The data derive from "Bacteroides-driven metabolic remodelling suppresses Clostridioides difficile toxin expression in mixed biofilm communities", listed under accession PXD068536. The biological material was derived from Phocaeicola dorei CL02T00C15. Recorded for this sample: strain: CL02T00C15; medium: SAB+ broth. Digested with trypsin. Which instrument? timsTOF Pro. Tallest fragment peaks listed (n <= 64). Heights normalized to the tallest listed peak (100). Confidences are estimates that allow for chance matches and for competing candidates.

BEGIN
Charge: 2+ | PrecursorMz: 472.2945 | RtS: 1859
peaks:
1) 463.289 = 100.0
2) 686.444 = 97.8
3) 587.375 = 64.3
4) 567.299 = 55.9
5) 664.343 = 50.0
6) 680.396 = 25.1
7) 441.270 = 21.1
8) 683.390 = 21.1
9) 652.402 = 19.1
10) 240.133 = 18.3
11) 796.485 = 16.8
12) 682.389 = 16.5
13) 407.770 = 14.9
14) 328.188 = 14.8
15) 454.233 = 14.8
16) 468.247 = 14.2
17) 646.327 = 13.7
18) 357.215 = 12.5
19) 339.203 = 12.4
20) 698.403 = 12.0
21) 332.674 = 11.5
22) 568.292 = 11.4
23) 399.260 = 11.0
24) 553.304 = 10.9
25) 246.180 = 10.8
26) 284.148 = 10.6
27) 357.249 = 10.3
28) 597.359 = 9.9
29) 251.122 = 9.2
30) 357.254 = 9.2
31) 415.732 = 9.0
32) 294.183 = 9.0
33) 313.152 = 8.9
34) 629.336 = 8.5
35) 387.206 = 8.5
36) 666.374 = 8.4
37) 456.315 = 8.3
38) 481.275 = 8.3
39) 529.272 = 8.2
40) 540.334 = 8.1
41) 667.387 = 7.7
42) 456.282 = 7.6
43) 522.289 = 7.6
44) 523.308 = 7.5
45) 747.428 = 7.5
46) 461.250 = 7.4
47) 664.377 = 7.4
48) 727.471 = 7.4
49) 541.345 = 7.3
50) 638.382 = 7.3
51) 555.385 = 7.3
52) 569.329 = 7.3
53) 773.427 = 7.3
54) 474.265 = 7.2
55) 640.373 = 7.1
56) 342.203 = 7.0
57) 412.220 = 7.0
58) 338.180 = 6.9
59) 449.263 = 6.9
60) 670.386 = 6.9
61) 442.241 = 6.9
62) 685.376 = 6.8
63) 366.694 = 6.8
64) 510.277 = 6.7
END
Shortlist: {"EKVDLLVK": "95%"}
Modified residues: none
Elemental formula: C43H78N10O13
Monoisotopic mass: 942.5750 Da
Precursor mass error: -0.6 ppm
Explained intensity: 47%
Backbone bonds with an ion: 4 of 7
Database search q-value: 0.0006
Precursor neutral mass: 942.574 Da
Order taken from the database: D4-L6, V7-K8
Ion assignments: parent-H2O++ = 463.29 | y6+ = 686.44 | y5+ = 587.38 | b6-H2O+ = 680.40 | int(VDLL) = 441.27 | b2-H2O+ = 240.13 | y7++ = 407.77 | int(VDL) = 328.19 | b4-H2O+ = 454.23 | b3+ = 357.22 | b3-H2O+ = 339.20 | b6+ = 698.40 | b5-NH3+ = 568.29 | y7-NH3++ = 399.26 | y2+ = 246.18 | int(KVDL) = 456.28 | int(DLL) = 342.20